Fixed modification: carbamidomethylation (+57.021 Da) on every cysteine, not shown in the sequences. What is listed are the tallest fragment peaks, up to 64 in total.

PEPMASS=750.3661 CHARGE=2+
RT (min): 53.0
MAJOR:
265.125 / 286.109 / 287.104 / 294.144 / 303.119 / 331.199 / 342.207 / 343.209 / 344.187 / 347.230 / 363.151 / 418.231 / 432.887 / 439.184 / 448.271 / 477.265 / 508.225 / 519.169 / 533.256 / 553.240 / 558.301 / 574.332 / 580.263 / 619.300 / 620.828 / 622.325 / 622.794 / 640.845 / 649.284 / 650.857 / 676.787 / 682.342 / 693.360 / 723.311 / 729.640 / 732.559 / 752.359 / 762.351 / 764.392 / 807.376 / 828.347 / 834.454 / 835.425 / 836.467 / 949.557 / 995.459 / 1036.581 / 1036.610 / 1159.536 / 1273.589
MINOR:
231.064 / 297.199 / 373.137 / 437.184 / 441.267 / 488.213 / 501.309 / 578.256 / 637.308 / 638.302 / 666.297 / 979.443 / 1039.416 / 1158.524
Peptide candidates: {"LDLYCAAAGFSPSK": "99%"}
Molecular formula: C67H102N16O21S | Calculated monoisotopic mass: 1498.7126 Da | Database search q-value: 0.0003 | Taxon: Chlamydomonas reinhardtii | Order taken from the database: L1-L3, G9-F10, P12-K14
Peak assignments: 995.459 y(10), 764.392 y(8), 835.425 y(9), 693.360 y(7), 622.325 y(6), 418.231 y(4), 331.199 y(3), 807.376 b(7), 342.207 b(3), 508.225 LYCA internal, 1159.536 y(11) M+1, 1158.524 y(11), 437.184 LYC internal

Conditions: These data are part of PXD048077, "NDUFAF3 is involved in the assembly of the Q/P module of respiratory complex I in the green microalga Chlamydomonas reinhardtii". Derived from Chlamydomonas reinhardtii. Sample details: material: purified mitochondria; extract: immunoprecipitation eluate. Digested with trypsin. Recorded on Q Exactive.